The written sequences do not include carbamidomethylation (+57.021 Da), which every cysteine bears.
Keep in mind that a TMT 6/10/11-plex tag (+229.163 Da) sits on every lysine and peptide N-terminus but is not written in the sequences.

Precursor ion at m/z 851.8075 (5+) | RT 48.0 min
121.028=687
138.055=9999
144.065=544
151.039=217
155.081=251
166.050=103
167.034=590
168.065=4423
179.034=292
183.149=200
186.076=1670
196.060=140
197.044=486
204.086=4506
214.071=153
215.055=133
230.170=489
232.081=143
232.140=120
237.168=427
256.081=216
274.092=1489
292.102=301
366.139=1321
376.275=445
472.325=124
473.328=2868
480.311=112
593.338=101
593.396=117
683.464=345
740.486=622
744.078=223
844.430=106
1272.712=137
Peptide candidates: unknown
Measured neutral mass: 4254.001 Da

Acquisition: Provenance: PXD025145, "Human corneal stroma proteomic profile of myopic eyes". Derived from Homo sapiens. Recorded for this sample: run type: fraction series; material: corneal stroma tissue (surgical lenticule); clinical group: myopia; tmt channels: low myopia (3 pools) and high myopia (3 pools); fraction: fraction 8. Digested with trypsin. How were the spectra acquired? On Q Exactive, using HCD.